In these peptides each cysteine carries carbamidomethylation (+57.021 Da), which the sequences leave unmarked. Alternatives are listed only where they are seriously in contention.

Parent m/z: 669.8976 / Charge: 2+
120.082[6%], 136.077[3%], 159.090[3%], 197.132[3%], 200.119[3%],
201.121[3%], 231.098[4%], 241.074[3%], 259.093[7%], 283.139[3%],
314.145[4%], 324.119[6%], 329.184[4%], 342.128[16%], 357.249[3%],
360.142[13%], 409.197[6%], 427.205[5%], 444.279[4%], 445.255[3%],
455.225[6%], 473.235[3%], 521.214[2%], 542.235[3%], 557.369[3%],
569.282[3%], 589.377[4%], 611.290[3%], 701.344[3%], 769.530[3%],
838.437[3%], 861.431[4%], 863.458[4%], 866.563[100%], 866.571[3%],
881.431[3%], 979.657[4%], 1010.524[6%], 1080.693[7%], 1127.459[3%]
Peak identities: y3 (357.249), y4 (444.279), y5 (557.369), y7 (769.530), y8 (866.571), y9 (979.657), y10 (1080.693), b2 (259.093), b3 (360.142), b3-H2O (342.128), a2 (231.098)
Ranking: {"EETIPVIISPLK": "99%"}
Theoretical neutral mass: 1337.7806 Da
Precursor error: +0.0 ppm
Matched intensity: 25%
Cleavages seen: 7 of 11
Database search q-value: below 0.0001
Protein's organism: Homo sapiens
Observed mass: 1337.781 Da

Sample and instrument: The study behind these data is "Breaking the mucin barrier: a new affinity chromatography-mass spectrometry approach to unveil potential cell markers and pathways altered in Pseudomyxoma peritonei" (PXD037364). Species in the dataset: Homo sapiens and Trypanosoma cruzi cruzi. Digest: trypsin. Acquisition instrument: TripleTOF 6600.